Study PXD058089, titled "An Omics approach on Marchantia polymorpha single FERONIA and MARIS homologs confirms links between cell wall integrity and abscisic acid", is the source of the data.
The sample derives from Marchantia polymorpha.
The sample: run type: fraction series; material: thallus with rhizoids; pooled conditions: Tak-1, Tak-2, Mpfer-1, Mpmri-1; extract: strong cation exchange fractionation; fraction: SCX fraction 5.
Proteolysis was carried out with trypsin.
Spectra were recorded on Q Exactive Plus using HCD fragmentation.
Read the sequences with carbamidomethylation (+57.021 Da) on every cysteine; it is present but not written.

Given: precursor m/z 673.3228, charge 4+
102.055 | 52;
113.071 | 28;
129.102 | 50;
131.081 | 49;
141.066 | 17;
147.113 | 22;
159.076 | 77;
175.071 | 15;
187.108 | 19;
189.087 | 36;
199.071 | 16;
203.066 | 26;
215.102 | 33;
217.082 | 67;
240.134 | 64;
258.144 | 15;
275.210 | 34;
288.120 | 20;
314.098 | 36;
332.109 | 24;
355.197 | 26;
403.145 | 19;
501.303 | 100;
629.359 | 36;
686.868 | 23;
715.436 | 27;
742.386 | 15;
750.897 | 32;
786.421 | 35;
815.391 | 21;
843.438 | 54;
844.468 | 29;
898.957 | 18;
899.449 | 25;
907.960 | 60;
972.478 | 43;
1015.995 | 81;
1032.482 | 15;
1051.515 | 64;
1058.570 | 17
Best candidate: GTVDSEASEENAQDAKDVETLPEKK (confidence 99%)
Modified residues: none
Chemical formula: C110H180N30O48
Calculated mass: 2689.2566 Da
Precursor mass error: +2.0 ppm
Share of listed intensity explained: 96%
Bonds covered: 17 of 24
Neutral mass: 2689.262 Da
Peak labels: 501.30 y4 | 1016.00 y18^2 | 159.08 b2 | 217.08 int SE | 1051.52 y19^2 | 240.13 b3-18 | 907.96 y16^2 | 843.44 y15^2 | 102.06 E immonium | 129.10 y1-18 | 131.08 a2 | 972.48 y17^2 | 314.10 int DSE-18 | 629.36 y11^2 | 189.09 int SE-28 | 786.42 y14^2 | 275.21 y2 | 215.10 int VD | 750.90 y13^2 | 844.47 y7 | 715.44 y6 | 203.07 int DS | 355.20 int PEK | 899.45 y16-17^2 | 332.11 int DSE | 686.87 y12^2 | 147.11 y1 | 288.12 int SEA | 403.15 int DSEA | 187.11 int VD-28 | 898.96 y16-18^2 | 141.07 b2-18 | 1058.57 y9 | 199.07 int SE-18 | 742.39 y13-17^2 | 258.14 b3 | 175.07 int DS-28